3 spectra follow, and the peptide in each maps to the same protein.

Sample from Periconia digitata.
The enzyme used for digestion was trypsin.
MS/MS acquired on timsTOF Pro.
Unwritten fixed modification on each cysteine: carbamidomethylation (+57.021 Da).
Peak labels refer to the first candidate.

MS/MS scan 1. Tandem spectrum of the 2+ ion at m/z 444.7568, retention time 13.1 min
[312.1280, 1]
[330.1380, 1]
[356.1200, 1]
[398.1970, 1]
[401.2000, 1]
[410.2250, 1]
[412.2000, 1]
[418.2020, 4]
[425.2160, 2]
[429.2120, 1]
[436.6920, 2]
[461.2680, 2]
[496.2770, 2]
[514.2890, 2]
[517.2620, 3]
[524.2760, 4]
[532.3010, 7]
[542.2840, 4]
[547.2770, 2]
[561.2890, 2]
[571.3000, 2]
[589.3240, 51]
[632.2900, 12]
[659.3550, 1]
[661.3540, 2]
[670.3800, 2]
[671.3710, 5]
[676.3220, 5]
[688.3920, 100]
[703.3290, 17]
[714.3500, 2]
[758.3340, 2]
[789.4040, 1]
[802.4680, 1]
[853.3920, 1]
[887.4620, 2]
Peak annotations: 461.2680 = y4 | 532.3010 = y5 | 589.3240 = y6 | 688.3920 = y7 | 542.2840 = b6 | 514.2890 = y5-H2O | 670.3800 = y7-H2O | 671.3710 = y7-NH3 | 524.2760 = b6-H2O | 330.1380 = int. GANS
Potential peptides: {"SIVGANSIK": "99%"}

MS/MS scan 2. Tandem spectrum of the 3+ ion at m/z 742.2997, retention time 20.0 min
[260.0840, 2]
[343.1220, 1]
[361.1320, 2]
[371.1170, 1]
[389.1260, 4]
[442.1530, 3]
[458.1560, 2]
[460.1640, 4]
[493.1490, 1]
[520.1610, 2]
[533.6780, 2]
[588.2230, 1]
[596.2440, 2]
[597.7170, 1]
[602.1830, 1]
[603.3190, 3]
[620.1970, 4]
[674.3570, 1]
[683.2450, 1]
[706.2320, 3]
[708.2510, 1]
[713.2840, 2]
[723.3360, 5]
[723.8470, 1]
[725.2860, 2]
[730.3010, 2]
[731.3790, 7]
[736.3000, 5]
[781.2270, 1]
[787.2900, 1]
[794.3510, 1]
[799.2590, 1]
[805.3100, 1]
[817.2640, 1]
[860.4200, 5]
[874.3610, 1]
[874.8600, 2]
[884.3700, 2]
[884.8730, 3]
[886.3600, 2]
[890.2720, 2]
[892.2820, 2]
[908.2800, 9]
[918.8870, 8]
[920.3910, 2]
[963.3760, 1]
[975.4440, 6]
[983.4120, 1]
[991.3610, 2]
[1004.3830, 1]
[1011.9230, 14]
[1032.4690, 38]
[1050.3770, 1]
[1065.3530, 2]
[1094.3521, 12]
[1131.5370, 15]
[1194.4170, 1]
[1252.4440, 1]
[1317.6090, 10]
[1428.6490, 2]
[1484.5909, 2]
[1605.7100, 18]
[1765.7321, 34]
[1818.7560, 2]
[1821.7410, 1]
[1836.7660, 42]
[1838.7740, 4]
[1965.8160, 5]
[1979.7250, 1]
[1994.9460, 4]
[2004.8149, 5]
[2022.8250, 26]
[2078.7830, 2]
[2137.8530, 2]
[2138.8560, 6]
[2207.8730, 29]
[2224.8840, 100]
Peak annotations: 603.3190 = y5 | 674.3570 = y6 | 731.3790 = y7 | 860.4200 = y8 | 975.4440 = y9 | 1032.4690 = y10 | 1131.5370 = y11 | 1317.6090 = y12 | 723.3360 = y13++ | 1605.7100 = y14 | 1765.7321 = y15 | 1836.7660 = y16 | 918.8870 = y16++ | 1965.8160 = y17 | 983.4120 = y17++ | 2022.8250 = y18 | 1011.9230 = y18++ | 2137.8530 = y19 | 260.0840 = b3 | 389.1260 = b4 | 460.1640 = b5 | 620.1970 = b6 | 908.2800 = b8 | 1094.3521 = b9 | 1979.7250 = b18 | 2078.7830 = b19 | 1428.6490 = y13-NH3 | 794.3510 = y14-H2O++ | 874.3610 = y15-H2O++ | 874.8600 = y15-NH3++ | 1818.7560 = y16-H2O | 2004.8149 = y18-H2O | 371.1170 = b4-H2O | 442.1530 = b5-H2O | 602.1830 = b6-H2O | 890.2720 = b8-H2O | 361.1320 = a4 | 736.3000 = precursor-H2O+++ | 2224.8840 = precursor | 520.1610 = int. ACCQ
Potential peptides: {"SDGEACCQWVGDEGAGHYVK": "99%"}

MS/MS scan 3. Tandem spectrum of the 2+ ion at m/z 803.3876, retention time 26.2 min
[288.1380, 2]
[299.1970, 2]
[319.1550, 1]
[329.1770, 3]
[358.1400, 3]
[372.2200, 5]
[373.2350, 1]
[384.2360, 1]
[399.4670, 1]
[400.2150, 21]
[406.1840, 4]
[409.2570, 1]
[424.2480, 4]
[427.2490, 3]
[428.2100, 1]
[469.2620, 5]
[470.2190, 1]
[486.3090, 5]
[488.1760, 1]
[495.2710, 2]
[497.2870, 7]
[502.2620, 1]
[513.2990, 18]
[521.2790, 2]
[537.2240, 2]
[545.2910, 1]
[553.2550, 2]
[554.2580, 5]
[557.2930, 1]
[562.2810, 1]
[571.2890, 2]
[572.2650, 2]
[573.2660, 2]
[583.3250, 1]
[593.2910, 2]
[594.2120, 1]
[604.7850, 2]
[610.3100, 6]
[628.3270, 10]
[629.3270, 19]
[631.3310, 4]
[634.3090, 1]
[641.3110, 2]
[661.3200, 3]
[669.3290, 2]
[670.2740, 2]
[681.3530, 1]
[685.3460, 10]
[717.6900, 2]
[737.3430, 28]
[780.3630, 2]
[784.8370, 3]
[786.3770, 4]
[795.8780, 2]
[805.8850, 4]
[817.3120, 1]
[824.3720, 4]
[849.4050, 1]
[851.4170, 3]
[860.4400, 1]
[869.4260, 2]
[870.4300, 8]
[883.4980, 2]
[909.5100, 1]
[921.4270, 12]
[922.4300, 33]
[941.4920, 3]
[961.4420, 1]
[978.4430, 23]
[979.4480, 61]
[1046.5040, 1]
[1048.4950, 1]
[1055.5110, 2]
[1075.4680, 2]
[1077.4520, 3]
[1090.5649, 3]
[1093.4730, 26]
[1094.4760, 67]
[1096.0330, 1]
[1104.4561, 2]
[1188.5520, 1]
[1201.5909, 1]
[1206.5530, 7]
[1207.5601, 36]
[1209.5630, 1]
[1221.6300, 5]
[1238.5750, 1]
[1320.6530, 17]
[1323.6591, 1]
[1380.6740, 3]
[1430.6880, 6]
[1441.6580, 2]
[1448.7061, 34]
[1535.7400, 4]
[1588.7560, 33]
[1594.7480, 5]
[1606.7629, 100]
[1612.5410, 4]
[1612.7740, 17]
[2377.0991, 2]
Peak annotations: 319.1550 = y3 | 406.1840 = y4 | 553.2550 = y5 | 737.3430 = y7 | 824.3720 = y8 | 921.4270 = y9 | 978.4430 = y10 | 1093.4730 = y11 | 1206.5530 = y12 | 400.2150 = b4 | 513.2990 = b5 | 628.3270 = b6 | 685.3460 = b7 | 869.4260 = b9 | 1075.4680 = y11-H2O | 1188.5520 = y12-H2O | 610.3100 = b6-H2O | 851.4170 = b9-H2O | 1441.6580 = b15-H2O | 372.2200 = a4 | 329.1770 = int. SQL
Potential peptides: {"ASQLLDGPSPSFSGDK": "99%"}

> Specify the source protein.
6-phosphogluconate dehydrogenase, decarboxylating (PDIGIT_LOCUS8259, A0A9W4XRT0).

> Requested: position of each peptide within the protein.
SIVGANSIK (53-61), SDGEACCQWVGDEGAGHYVK (168-187), ASQLLDGPSPSFSGDK (304-319).

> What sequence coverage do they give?
The coverage comes to 45 of 493 residues, or 9%.